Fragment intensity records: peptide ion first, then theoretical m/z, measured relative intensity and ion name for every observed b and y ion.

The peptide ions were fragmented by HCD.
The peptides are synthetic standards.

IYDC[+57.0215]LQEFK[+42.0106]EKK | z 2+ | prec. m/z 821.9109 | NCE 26
1. 147.113|0.110 y1
2. 275.208|0.200 y2
3. 277.155|0.230 b2
4. 392.182|0.170 b3
5. 404.250|0.080 y3
6. 546.308|0.030 y8^2+
7. 552.212|0.190 b4
8. 574.356|0.140 y4
9. 626.324|0.550 y9^2+
10. 665.296|0.120 b5
11. 683.837|0.980 y10^2+
12. 721.424|0.260 y5
13. 765.369|1.000 y11^2+
14. 793.355|0.100 b6
15. 850.467|0.360 y6
16. 922.398|0.070 b7
17. 978.525|0.630 y7
18. 1069.466|0.030 b8
19. 1091.609|0.290 y8
20. 1251.640|0.180 y9
21. 1366.667|0.630 y10
22. 1368.614|0.040 b10
23. 1529.730|0.030 y11

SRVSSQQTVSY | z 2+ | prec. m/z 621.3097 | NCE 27
1. 182.081|0.290 y1
2. 244.140|0.020 b2
3. 269.113|0.940 y2
4. 343.209|0.020 b3
5. 368.182|0.050 y3
6. 387.199|0.060 b7^2+
7. 430.241|0.040 b4
8. 437.723|0.270 b8^2+
9. 487.257|0.100 b9^2+
10. 517.273|0.040 b5
11. 530.773|0.240 b10^2+
12. 597.288|0.020 y5
13. 645.331|0.130 b6
14. 773.390|0.210 b7
15. 874.438|0.320 b8
16. 973.506|1.000 b9
17. 1060.538|0.130 b10

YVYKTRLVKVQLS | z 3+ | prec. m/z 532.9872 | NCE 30
1. 106.050|0.080 y1
2. 219.134|0.060 y2
3. 263.139|0.180 b2
4. 347.193|0.020 y3
5. 406.227|0.020 b6^2+
6. 512.303|0.060 b8^2+
7. 522.332|0.040 y9^2+
8. 576.350|0.040 b9^2+
9. 586.380|0.130 y10^2+
10. 625.885|0.020 b10^2+
11. 667.911|1.000 y11^2+
12. 689.914|0.090 b11^2+
13. 717.446|0.180 y12^2+
14. 746.456|0.020 b12^2+

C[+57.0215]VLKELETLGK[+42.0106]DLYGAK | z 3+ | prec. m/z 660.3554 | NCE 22
1. 147.113|0.050 y1
2. 275.171|0.060 y3
3. 418.729|0.060 y7^2+
4. 436.731|0.060 b7^2+
5. 438.235|0.060 y4
6. 447.240|0.210 y8^2+
7. 487.255|0.270 b8^2+
8. 503.782|0.190 y9^2+
9. 543.797|0.160 b9^2+
10. 554.306|0.070 y10^2+
11. 572.308|0.070 b10^2+
12. 657.360|0.130 b11^2+
13. 666.346|0.240 y6
14. 714.874|0.240 b12^2+
15. 836.451|0.190 y7
16. 860.480|0.170 y15^2+
17. 872.455|0.170 b7
18. 893.473|1.000 y8
19. 916.977|0.050 b16^2+
20. 973.502|0.310 b8
21. 1006.557|0.070 y9
22. 1107.604|0.050 y10

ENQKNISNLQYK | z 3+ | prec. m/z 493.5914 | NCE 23
1. 147.113|0.070 y1
2. 244.093|0.040 b2
3. 276.163|0.050 y4^2+
4. 307.648|0.010 b5^2+
5. 310.176|0.180 y2
6. 333.184|0.150 y5^2+
7. 364.190|0.020 b6^2+
8. 376.701|0.130 y6^2+
9. 407.706|0.050 b7^2+
10. 433.243|0.060 y7^2+
11. 438.235|0.190 y3
12. 464.728|0.020 b8^2+
13. 500.246|0.040 b4
14. 521.270|0.010 b9^2+
15. 551.319|0.360 y4
16. 554.311|0.210 y9^2+
17. 614.289|0.170 b5
18. 618.341|0.200 y10^2+
19. 665.362|1.000 y5
20. 666.831|0.010 b11^2+
21. 675.362|0.100 y11^2+
22. 727.373|0.040 b6
23. 752.394|1.000 y6
24. 865.478|0.050 y7
25. 928.448|0.020 b8
26. 979.521|0.030 y8

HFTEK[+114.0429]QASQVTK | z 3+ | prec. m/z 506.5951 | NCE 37
1. 147.113|0.320 y1
2. 248.160|0.550 y2
3. 281.663|0.010 y5^2+
4. 285.135|1.000 b2
5. 347.229|0.260 y3
6. 379.185|0.080 b5^2+
7. 386.182|0.260 b3
8. 443.214|0.030 b6^2+
9. 475.287|0.080 y4
10. 478.733|0.020 b7^2+
11. 515.225|0.360 b4
12. 522.249|0.020 b8^2+
13. 562.320|0.540 y5
14. 617.325|0.020 y10^2+
15. 633.357|0.760 y6
16. 757.363|0.050 b5
17. 761.415|0.200 y7
18. 885.421|0.020 b6
19. 956.458|0.020 b7
20. 1003.553|0.010 y8